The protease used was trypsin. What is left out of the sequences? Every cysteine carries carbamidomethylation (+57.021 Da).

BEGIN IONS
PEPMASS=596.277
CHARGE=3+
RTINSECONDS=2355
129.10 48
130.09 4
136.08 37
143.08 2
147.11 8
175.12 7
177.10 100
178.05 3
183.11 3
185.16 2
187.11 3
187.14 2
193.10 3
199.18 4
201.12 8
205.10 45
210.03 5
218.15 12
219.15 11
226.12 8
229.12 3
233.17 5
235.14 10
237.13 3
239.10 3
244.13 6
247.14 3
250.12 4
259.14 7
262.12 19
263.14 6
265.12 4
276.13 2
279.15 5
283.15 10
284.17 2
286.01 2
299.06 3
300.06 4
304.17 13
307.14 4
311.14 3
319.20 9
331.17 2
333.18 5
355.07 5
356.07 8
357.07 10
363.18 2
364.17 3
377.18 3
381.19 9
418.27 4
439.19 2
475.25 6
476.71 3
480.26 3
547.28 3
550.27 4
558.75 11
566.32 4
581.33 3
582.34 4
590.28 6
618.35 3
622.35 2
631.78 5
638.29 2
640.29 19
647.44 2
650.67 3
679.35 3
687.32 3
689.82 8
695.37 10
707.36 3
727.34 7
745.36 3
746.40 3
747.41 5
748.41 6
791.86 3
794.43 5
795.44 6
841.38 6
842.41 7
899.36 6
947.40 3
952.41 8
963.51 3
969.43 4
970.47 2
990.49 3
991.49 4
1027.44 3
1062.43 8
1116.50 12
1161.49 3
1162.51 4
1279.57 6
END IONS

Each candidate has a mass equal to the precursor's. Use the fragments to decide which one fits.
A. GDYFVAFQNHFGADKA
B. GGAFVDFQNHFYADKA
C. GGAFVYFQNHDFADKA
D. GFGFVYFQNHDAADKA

D, i.e. GFGFVYFQNHDAADKA. Counting the matched b and y ions gives 3 for A, 2 for B, 2 for C and 16 for D.

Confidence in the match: confident
Peak annotations: 136.08 immonium Y; 143.08 int(AA); 177.10 a2; 201.12 y2-NH3; 205.10 b2; 218.15 y2; 219.15 int(FV-CO); 235.14 int(VY-CO); 244.13 int(DK); 247.14 int(FV); 262.12 b3; 263.14 int(VY); 276.13 int(FQ); 283.15 int(YF-CO); 304.17 int(GFV); 311.14 int(YF); 333.18 y3; 364.17 y7 2+; 439.19 int(YFQ); 475.25 y5; 476.71 y9-NH3 2+; 558.75 y10 2+; 590.28 y6; 631.78 y11-NH3 2+; 640.29 y11 2+; 689.82 y12 2+; 727.34 y7; 791.86 y14 2+; 841.38 y8; 952.41 y9-NH3; 969.43 y9; 1116.50 y10; 1279.57 y11